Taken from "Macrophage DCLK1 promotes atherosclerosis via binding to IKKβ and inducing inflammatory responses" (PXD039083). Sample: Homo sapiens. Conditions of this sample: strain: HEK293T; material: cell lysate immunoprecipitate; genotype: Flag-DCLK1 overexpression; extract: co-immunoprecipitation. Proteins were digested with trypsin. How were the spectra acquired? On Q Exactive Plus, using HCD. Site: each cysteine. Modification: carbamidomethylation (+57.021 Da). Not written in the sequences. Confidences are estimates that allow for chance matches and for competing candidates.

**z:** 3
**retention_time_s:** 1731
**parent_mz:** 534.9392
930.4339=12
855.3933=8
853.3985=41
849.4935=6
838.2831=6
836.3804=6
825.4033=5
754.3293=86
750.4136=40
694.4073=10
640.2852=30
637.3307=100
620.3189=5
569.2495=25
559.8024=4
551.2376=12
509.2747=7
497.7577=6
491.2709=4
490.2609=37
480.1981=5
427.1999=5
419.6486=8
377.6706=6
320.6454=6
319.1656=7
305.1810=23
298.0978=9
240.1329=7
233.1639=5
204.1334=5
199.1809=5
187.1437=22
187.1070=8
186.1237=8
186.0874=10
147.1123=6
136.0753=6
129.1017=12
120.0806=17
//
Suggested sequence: HCLSAANVIFGQTGK (confident, 99%)
Modified residues: only the fixed ones
Calculated mass: 1601.7984 Da
Mass error: -1.6 ppm
Matched intensity: 82%
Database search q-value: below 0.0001
From protein: KIF-binding protein (KIFBP, Q96EK5)
Location: 271-285
Organism: Homo sapiens
Neutral mass: 1601.796 Da
Residues the ladder does not order: H1-C2, L3-A5, G11-Q12
Fragment matches:
y6+: 637.3307
b7+: 754.3293
b8+: 853.3985
y7+: 750.4136
y5+: 490.2609
b6+: 640.2852
b5+: 569.2495
y3+: 305.1810
imm. F: 120.0806
y1-H2O+: 129.1017
b5-H2O+: 551.2376
internal AN: 186.0874
b2+: 298.0978
y2-NH3+: 187.1070
y2-H2O+: 186.1237
y6++: 319.1656
y10-NH3++: 509.2747
y1+: 147.1123
b8-NH3+: 836.3804
b6++: 320.6454
b7++: 377.6706
a8+: 825.4033
b8++: 427.1999
y2+: 204.1334
b4-H2O+: 480.1981